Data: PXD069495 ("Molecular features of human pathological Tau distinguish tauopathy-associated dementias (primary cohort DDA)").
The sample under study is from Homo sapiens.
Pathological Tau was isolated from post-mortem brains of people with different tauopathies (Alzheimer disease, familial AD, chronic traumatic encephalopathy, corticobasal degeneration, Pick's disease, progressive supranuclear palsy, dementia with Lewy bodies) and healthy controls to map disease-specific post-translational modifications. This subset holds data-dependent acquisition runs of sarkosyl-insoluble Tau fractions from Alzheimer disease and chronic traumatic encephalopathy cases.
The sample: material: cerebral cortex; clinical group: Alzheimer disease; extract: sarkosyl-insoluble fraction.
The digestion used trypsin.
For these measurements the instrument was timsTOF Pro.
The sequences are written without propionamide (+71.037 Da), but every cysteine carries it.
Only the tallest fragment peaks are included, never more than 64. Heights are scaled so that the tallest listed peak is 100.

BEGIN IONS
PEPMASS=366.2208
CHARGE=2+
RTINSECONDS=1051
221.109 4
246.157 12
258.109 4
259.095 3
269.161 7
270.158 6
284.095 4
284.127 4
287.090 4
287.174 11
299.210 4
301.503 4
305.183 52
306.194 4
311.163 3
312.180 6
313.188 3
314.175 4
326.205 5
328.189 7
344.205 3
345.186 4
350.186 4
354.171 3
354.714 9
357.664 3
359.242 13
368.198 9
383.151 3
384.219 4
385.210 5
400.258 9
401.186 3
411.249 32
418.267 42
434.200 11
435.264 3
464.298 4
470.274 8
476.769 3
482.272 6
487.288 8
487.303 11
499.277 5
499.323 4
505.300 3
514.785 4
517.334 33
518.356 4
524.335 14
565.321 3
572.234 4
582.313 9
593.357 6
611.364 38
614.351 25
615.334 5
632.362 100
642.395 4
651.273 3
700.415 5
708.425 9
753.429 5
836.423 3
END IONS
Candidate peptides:
#1 VDVIGTK (0.95)
Mods: none; Monoisotopic mass: 730.4225 Da; Mass error: +6.2 ppm; Cleavages seen: 4 of 6; Source protein: cAMP-dependent protein kinase type II-beta regulatory subunit (PRKAR2B, P31323); Measured neutral mass: 730.427 Da; Cleavage: one end was not made by the enzyme
Ion assignments: 632.362 [y6], 305.183 [y3], 418.267 [y4], 517.334 [y5], 614.351 [y6-H2O], 287.174 [y3-H2O], 400.258 [y4-H2O], 328.189 [internal DVI], 615.334 [y6-NH3], 385.210 [internal DVIG], 499.323 [y5-H2O], 314.175 [b3]